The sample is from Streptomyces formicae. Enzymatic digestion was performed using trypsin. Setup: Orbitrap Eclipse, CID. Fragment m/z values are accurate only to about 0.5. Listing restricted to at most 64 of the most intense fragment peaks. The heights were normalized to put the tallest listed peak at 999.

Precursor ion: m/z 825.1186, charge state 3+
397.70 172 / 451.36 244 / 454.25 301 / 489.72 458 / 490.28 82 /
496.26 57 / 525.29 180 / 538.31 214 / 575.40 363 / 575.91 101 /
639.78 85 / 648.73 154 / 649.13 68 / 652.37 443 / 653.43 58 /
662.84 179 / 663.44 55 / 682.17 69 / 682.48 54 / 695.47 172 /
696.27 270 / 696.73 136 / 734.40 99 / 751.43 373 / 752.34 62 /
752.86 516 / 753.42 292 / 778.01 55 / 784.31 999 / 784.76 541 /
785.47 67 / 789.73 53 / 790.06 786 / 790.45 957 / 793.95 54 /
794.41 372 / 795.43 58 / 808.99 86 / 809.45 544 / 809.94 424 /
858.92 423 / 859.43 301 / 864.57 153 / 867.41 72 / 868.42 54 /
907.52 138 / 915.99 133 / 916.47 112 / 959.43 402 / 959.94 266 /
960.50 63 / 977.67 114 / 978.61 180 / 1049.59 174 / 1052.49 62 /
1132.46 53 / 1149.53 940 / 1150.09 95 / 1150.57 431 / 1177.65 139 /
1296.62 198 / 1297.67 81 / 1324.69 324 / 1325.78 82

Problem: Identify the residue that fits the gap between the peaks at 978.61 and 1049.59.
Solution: A gap of 70.98 fits alanine (A), residue mass 71.04.

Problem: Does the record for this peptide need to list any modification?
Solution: Yes, report a TMTpro tag on the N-terminus.

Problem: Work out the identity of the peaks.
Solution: {"y4": 496.26, "y6": 682.17, "y8": 867.41, "y10": 1052.49, "y11": 1149.53, "y11++": 575.40, "y12": 1296.62, "y12++": 648.73, "y15++": 784.31, "b4": 695.47, "b5": 794.41, "b5++": 397.70, "b6": 907.52, "b7": 978.61, "b8": 1049.59, "b8++": 525.29, "b9": 1177.65, "b10": 1324.69, "b10++": 662.84, "b20++": 1150.09, "y11-NH3": 1132.46, "y12-H2O++": 639.78, "b16-H2O++": 915.99, "b5 M+1": 795.43, "y12 M+1": 1297.67, "b10 M+1": 1325.78}

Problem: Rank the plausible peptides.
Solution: [TMTpro]-VGSFVLAAQFPGQGQGEALHR
How sure: strong, 90%